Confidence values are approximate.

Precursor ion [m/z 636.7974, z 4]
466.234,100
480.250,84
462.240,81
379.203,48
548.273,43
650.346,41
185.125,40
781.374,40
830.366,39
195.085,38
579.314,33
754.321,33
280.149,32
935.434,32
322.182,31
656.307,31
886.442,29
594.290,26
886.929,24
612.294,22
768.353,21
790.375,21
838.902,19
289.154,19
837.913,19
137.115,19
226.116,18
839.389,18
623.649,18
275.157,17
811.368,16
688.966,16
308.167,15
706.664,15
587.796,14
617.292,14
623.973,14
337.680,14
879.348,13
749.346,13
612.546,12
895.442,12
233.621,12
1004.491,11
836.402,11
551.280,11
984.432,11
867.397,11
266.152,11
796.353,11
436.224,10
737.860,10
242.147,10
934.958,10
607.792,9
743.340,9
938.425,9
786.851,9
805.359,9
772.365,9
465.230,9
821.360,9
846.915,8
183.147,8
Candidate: HGLATPPLSSTLR(+10.01)S(+79.97)PSHS(+79.97)PEHR(+10.01), probability 70%; or HGLATPPLSST(+79.97)LR(+10.01)SPSHS(+79.97)PEHR(+10.01), probability 5%; or HGLATPPLSSTLR(+10.01)S(+79.97)PS(+79.97)HSPEHR(+10.01), probability 5%; or HGLATPPLSSTLR(+10.01)SPS(+79.97)HS(+79.97)PEHR(+10.01), probability 5%
These differ only in where the modification sits.
Source protein: Centrosomal protein of 135 kDa (CEP135, Q66GS9); Precursor neutral mass: 2543.160 Da
Labelled peaks for the first candidate: 185.125 y1+ | 322.182 y2+ | 226.116 y3++ | 548.273 y4+ | 879.348 y14++ | 688.966 y17+++ | 195.085 b2+ | 308.167 b3+ | 379.203 b4+ | 480.250 b5+ | 289.154 b6++ | 337.680 b7++ | 846.915 b16++ | 617.292 y5-H3PO4+ | 938.425 y8-H3PO4+ | 743.340 y12-H3PO4++ | 786.851 y13-H3PO4++ | 830.366 y14-H3PO4++ | 935.434 y16-H3PO4++ | 462.240 b5-H2O+ | 280.149 b6-H2O++ | 579.314 b12-H2O++ | 612.294 prec-H3PO4++++ | 242.147 int. GLA | 612.546 prec-H3PO4++++ isotope

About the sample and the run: The analysed material came from Homo sapiens. Instrument used: Orbitrap Fusion.